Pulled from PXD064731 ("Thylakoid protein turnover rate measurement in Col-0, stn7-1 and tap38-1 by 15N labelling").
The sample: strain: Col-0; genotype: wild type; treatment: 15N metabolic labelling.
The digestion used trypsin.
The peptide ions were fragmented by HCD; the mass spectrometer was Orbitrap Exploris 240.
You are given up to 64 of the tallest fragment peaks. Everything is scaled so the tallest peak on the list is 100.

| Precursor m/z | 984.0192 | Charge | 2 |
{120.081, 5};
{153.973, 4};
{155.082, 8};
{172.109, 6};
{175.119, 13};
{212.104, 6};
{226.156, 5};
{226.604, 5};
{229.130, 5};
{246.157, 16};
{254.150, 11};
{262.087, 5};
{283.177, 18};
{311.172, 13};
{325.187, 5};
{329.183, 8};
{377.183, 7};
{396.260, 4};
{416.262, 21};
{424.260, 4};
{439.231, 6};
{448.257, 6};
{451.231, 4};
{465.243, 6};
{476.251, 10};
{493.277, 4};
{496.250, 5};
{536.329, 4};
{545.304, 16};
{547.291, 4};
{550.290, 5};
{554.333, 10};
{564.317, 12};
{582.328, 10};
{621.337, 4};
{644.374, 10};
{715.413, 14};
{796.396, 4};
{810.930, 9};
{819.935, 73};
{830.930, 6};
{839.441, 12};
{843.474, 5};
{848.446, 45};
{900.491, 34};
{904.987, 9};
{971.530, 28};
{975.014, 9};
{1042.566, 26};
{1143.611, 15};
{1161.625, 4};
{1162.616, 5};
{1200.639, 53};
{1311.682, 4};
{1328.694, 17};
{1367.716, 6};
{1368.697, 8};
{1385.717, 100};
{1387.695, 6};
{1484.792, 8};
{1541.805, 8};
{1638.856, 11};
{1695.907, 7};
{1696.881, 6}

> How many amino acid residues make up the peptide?
Residue count: 22.

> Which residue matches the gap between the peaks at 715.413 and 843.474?
The distance between the peaks is 128.061, which fits the residue mass of glutamine (Q), 128.059.

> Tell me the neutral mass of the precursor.
Applying (m/z − 1.00728) × 2 yields 1966.024 Da.

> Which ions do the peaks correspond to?
| m/z | ion |
|---|---|
| 155.08 | int GP |
| 175.12 | y1 |
| 212.10 | int GPG |
| 229.13 | y2-17 |
| 246.16 | y2 |
| 254.15 | b3-18 |
| 311.17 | b4-18 |
| 325.19 | int IGPG |
| 329.18 | b4 |
| 416.26 | y4 |
| 439.23 | int PGVGQ |
| 465.24 | b6-18 |
| 496.25 | int PGVGQG |
| 545.30 | y5 |
| 554.33 | a7 |
| 564.32 | b7-18 |
| 582.33 | b7 |
| 621.34 | b8-18 |
| 644.37 | y6 |
| 715.41 | y7 |
| 810.93 | y18-18^2+ |
| 819.94 | y18^2+ |
| 839.44 | y19-18^2+ |
| 843.47 | y8 |
| 848.45 | y19^2+ |
| 900.49 | y9 |
| 904.99 | y20^2+ |
| 971.53 | y10 |
| 975.01 | precursor-18^2+ |
| 1042.57 | y11 |
| 1143.61 | y12 |
| 1200.64 | y13 |
| 1311.68 | y14-17 |
| 1328.69 | y14 |
| 1367.72 | y15-18 |
| 1368.70 | y15-17 |
| 1385.72 | y15 |
| 1484.79 | y16 |
| 1541.81 | y17 |
| 1638.86 | y18 |

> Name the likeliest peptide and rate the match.
ASIGPGVGQGTAAGQAVEGIAR
Probability correct: 99%

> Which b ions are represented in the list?
b4 and b7.